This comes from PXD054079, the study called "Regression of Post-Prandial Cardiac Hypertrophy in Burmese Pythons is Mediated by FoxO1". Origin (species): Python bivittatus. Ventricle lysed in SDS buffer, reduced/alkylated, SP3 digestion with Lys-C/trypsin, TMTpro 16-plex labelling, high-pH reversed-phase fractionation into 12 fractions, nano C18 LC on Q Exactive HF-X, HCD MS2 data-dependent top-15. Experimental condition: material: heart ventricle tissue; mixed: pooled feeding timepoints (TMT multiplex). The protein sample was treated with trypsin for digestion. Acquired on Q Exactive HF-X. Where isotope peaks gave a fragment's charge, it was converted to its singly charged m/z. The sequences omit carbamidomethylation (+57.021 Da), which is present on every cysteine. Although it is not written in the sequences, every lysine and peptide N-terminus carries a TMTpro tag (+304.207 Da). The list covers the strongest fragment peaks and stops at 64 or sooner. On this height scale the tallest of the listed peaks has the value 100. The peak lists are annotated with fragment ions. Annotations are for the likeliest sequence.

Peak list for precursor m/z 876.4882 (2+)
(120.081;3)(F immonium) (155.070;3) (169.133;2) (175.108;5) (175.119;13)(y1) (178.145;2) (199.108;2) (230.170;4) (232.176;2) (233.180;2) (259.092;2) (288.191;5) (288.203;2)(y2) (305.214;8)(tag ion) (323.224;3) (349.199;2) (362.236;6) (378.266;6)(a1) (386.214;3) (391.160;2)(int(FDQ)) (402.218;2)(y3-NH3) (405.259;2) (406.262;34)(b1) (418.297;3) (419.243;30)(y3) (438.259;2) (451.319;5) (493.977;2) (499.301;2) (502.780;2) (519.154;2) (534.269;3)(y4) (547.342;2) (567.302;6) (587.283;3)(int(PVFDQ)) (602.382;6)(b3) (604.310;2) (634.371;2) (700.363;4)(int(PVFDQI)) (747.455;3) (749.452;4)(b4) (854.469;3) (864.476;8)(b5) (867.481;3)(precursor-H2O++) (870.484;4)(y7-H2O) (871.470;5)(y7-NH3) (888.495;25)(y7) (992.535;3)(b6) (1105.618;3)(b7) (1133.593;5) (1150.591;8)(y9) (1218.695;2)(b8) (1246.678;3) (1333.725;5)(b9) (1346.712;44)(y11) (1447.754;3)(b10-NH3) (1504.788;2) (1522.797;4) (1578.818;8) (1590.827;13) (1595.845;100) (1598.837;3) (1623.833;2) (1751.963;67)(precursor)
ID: TPVFDQIIDMLR
Confidence: 99%
Mods: only the fixed ones | Elemental formula: C73[13C]7H131N17[15N]2O22S | Monoisotopic mass: 1750.9612 Da | Mass error: +0.4 ppm | Cleavages seen: 10 of 11 | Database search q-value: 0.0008 | From protein: Delta-1-pyrroline-5-carboxylate synthase (ALDH18A1, A0A9F5IJC6) | Observed mass: 1750.962 Da | Order not fixed by the main ion series: P2-V3